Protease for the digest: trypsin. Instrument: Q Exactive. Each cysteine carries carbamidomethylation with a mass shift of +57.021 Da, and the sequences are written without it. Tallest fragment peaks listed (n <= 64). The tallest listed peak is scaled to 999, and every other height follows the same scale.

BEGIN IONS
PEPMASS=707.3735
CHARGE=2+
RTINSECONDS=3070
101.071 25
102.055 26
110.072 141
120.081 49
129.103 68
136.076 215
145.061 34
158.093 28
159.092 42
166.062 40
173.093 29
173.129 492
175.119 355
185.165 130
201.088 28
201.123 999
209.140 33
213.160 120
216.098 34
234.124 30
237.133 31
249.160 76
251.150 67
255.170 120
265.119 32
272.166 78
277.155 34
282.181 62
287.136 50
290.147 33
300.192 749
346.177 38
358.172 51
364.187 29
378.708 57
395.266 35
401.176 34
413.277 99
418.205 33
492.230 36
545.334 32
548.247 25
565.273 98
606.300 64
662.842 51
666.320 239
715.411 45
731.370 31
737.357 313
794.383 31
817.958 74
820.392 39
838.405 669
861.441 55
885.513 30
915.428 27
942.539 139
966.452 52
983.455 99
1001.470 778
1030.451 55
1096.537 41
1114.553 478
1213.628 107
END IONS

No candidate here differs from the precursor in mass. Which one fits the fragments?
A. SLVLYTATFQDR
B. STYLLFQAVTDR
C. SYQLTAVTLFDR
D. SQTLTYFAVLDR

A, sequence SLVLYTATFQDR. b and y ions matched in the spectrum: 13 for A, 2 for B, 2 for C and 3 for D.

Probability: 99%
Peak identities: imm Q at 101.071, imm F at 120.081, imm Y at 136.076, y1-NH3 at 158.093, a2 at 173.129, y1 at 175.119, int. LV-CO at 185.165, b2 at 201.123, int. LV at 213.160, int. LY-CO at 249.160, int. YT at 265.119, int. LY at 277.155, b3-H2O at 282.181, y2 at 290.147, b3 at 300.192, b4-H2O at 395.266, y3-NH3 at 401.176, b4 at 413.277, y3 at 418.205, y8-H2O(2+) at 492.230, y4-NH3 at 548.247, y4 at 565.273, y5 at 666.320, y6 at 737.357, y7-H2O at 820.392, y7 at 838.405, y8-H2O at 983.455, y8 at 1001.470, y9-H2O at 1096.537, y9 at 1114.553, y10 at 1213.628
Apparently also in the isolation window: ATNALGGLGLVEAAR, charge 2, m/z 706.90; its peaks: b2 at 173.093, b3 at 287.136, b4 at 358.172, y7 at 715.411, y9 at 885.513, y10 at 942.539